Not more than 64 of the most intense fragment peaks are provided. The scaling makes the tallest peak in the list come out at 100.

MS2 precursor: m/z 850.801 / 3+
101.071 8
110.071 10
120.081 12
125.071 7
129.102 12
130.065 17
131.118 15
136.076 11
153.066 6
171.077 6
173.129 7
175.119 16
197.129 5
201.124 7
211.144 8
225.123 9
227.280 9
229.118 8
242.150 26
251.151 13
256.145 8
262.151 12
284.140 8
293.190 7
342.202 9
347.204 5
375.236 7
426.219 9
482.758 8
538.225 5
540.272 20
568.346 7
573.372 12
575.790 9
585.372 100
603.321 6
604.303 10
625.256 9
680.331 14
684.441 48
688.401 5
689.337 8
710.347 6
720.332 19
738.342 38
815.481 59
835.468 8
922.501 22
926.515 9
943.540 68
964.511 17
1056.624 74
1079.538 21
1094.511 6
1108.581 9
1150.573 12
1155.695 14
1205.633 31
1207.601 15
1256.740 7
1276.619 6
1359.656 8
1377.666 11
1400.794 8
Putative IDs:
1. IHDGDSIILDAGSTVLQMVPLLSR, probability 90%
Share of listed intensity explained: 76%
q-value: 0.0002
Observed mass: 2549.381 Da
Peptide ends: one end was not made by the enzyme
Order taken from the database: I1-H2, D3-D5, P20-L21
Identified fragments: imm(Q) = 101.071, imm(H) = 110.071, internal SI-CO = 173.129, y1 = 175.119, internal VP = 197.129, internal SI = 201.124, internal PL = 211.144, internal LD = 229.118, internal LQ = 242.150, b2 = 251.151, y2 = 262.151, y5 2+ = 293.190, internal ILD = 342.202, y3 = 375.236, b8 2+ = 426.219, b9 2+ = 482.758, b5 = 538.225, b10 2+ = 540.272, y5-NH3 = 568.346, b11 2+ = 575.790, y5 = 585.372, b12 2+ = 604.303, b6 = 625.256, y6 = 684.441, b14-H2O 2+ = 689.337, a7 = 710.347, b7-H2O = 720.332, b7 = 738.342, y7 = 815.481, y8-NH3 = 926.515, y8 = 943.540, b9 = 964.511, y9 = 1056.624, b10 = 1079.538, b11 = 1150.573, y10 = 1155.695, b12 = 1207.601, y11 = 1256.740, b13-H2O = 1276.619, b14-H2O = 1377.666, y13 = 1400.794

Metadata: Digestion: trypsin. Fragmentation by HCD.